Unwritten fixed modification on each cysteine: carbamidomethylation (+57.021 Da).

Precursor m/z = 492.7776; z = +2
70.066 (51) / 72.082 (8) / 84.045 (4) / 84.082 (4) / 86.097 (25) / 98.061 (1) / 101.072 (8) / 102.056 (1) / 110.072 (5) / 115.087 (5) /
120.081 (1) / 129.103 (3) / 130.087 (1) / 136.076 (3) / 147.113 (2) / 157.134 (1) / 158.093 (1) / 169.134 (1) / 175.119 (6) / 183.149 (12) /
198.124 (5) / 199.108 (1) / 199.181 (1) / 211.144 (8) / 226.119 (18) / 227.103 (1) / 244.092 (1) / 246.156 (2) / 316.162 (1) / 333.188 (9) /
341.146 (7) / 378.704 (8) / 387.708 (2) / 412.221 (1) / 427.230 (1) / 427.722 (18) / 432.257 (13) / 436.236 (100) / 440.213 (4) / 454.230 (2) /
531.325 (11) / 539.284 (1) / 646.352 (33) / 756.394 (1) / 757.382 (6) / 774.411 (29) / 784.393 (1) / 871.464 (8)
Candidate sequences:
1) LPQDVVSAR, 0.99
Modified residues: none | Chemical formula: C42H73N13O14 | Share of listed intensity explained: 92% | Species: Photorhabdus laumondii | Neutral mass: 983.541 Da
Peak identities:
70.066 (51) <immonium P> / 72.082 (8) <immonium V> / 84.045 (4) <immonium Q-NH3> / 84.082 (4) <unknown> / 86.097 (25) <immonium L/I> / 98.061 (1) <unknown> / 101.072 (8) <immonium Q> / 102.056 (1) <unknown> / 110.072 (5) <unknown> / 115.087 (5) <unknown> /
120.081 (1) <unknown> / 129.103 (3) <unknown> / 130.087 (1) <unknown> / 136.076 (3) <unknown> / 147.113 (2) <unknown> / 157.134 (1) <unknown> / 158.093 (1) <y1-NH3> / 169.134 (1) <unknown> / 175.119 (6) <y1> / 183.149 (12) <a2> /
198.124 (5) <int PQ-CO> / 199.108 (1) <unknown> / 199.181 (1) <unknown> / 211.144 (8) <b2> / 226.119 (18) <int PQ> / 227.103 (1) <unknown> / 244.092 (1) <int QD> / 246.156 (2) <y2> / 316.162 (1) <y3-NH3> / 333.188 (9) <y3> /
341.146 (7) <int PQD> / 378.704 (8) <y7-H2O²⁺> / 387.708 (2) <y7²⁺> / 412.221 (1) <unknown> / 427.230 (1) <y8-H2O²⁺> / 427.722 (18) <y8-NH3²⁺> / 432.257 (13) <y4> / 436.236 (100) <y8²⁺> / 440.213 (4) <int PQDV> / 454.230 (2) <b4> /
531.325 (11) <y5> / 539.284 (1) <int PQDVV> / 646.352 (33) <y6> / 756.394 (1) <y7-H2O> / 757.382 (6) <y7-NH3> / 774.411 (29) <y7> / 784.393 (1) <unknown> / 871.464 (8) <y8>

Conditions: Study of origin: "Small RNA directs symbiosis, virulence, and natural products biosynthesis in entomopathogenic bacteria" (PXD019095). Species sampled: Photorhabdus laumondii. Proteins were digested with trypsin. Instrument for these spectra: Q Exactive.